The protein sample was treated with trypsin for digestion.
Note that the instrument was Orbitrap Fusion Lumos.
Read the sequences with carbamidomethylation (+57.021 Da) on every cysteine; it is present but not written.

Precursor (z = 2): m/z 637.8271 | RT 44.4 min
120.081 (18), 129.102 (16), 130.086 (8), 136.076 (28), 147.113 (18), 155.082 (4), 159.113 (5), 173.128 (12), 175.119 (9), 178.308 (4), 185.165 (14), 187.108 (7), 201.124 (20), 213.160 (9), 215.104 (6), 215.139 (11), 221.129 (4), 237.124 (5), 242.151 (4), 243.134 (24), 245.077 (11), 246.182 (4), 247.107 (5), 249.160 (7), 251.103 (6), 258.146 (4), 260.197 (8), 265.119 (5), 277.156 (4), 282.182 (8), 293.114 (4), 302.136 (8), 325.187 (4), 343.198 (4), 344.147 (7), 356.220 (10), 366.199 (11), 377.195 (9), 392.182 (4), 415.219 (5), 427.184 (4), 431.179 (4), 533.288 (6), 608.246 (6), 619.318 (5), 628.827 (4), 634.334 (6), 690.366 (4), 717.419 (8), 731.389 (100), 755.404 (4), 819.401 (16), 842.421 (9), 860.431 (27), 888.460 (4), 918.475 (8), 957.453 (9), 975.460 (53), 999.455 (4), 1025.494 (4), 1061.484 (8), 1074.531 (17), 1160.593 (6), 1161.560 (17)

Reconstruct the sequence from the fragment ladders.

A neutral mass of 1273.640 Da follows from the precursor at m/z 637.8271 with charge 2+.

Starting from water plus a proton (19.018), the y series reads from the C-terminus:
y1 175.119: +156.101 = R
y3 377.195: +202.076 = possibly A + M, or D + S, or T + T (order not shown)
y(n) 533.288: +156.093 = possibly R, or G + V (order not shown)
y(n) 634.334: +101.046 = T
y(n) 731.389: +97.055 = P
y(n) 860.431: +129.042 = E
y(n) 975.460: +115.029 = D
y(n) 1074.531: +99.071 = V
y(n) 1161.560: +87.029 = S
From: last y ion; to: whole peptide (MH+); difference: 113.09 = L/I

b fragments, read from the N-terminus, starting with one proton (1.007):
b2 201.124: +200.117 = possibly L/I + S, or T + V (order not shown)
b4 415.219: +214.095 = possibly D + V (order not shown)

What the steps support is LSVDEPT[156.093 Da][202.076 Da]R; they leave the rest open. Any L could be I.

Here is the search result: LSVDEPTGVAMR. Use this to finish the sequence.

GV accounts for the 156.093 gap (calc. 156.090).
AM accounts for the 202.076 gap (calc. 202.078).
Its calculated mass is 1273.634 Da, and the precursor gives 1273.640.

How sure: very high, 99%
Fragment ions:
175.119	y1
377.195	y3
533.288	y5
634.334	y6
731.389	y7
366.199	y7++
860.431	y8
975.460	y9
1074.531	y10
1161.560	y11
201.124	b2
415.219	b4
842.421	y8-H2O
957.453	y9-H2O
282.182	b3-H2O
173.128	a2
628.827	prec-H2O++
159.113	int(SV-CO)
187.108	int(SV)
215.104	int(VD)
245.077	int(DE)
258.146	int(TGV)
302.136	int(SVD)
344.147	int(VDE)
431.179	int(SVDE)